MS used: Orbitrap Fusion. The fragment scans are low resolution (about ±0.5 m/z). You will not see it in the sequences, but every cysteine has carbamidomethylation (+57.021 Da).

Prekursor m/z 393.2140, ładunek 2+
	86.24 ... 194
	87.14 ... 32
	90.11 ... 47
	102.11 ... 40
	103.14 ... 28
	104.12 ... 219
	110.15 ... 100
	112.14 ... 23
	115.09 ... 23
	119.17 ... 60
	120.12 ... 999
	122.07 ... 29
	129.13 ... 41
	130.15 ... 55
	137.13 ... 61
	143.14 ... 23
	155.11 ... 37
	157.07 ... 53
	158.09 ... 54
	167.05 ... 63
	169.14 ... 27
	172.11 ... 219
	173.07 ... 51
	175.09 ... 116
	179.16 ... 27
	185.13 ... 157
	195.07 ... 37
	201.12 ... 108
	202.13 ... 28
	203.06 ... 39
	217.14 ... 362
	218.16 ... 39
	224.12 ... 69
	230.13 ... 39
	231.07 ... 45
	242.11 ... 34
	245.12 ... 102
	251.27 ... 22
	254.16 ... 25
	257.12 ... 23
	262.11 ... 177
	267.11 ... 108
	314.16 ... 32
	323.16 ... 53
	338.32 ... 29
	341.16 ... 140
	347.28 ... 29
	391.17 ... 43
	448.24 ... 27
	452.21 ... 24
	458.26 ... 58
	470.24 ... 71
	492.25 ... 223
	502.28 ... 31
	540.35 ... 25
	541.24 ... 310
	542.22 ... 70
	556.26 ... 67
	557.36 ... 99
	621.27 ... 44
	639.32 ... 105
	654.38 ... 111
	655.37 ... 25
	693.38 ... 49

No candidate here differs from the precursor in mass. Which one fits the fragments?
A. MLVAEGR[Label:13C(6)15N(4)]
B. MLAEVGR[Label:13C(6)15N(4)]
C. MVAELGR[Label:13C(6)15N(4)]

Option B, MLAEVGR[Label:13C(6)15N(4)]. The matched b and y ions number 5 for A, 7 for B and 4 for C.

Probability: 0.99
Peak identities: imm(L/I) 86.24, y1 185.13, a2 217.14, y2-H2O 224.12, y2 242.11, b2 245.12, y5-H2O++ 262.11, y3-H2O 323.16, y3 341.16, y4-H2O 452.21, y4 470.24, y5 541.24, y5 M+1 542.22, y6 654.38, y6 M+1 655.37